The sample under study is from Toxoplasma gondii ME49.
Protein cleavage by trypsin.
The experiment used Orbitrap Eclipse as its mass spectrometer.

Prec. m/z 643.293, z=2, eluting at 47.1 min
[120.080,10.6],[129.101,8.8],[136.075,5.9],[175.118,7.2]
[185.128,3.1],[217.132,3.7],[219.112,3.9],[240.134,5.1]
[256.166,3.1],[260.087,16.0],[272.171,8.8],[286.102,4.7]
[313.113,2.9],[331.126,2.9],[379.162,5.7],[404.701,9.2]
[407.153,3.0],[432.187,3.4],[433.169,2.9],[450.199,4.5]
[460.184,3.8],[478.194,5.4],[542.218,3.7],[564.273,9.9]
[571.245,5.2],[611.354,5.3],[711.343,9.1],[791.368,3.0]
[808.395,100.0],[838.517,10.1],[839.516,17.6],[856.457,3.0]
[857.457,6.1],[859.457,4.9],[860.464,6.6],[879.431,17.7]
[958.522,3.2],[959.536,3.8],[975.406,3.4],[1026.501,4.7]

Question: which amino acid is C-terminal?
Arginine (R).

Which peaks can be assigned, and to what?
| m/z | ion |
|---|---|
| 175.118 | y1 +R |
| 564.273 | y6 |
| 711.343 | y7 +F |
| 808.395 | y8 +P |
| 404.701 | y8++ |
| 879.431 | y9 +A |
| 1026.501 | y10 +F |
| 260.087 | b3 +SGD |
| 407.153 | b4 +F |
| 478.194 | b5 +A |
| 791.368 | y8-NH3 |
| 460.184 | b5-H2O |
| 379.162 | a4 |
| 450.199 | a5 |
| 219.112 | internal FA |
| 120.080 | immonium F |

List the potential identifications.
SGDFAPFGGSTSR, probability 99%

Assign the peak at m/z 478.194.
m/z 478.194 is assigned as b5, that is, the first 5 residues (SGDFA), charge 1+.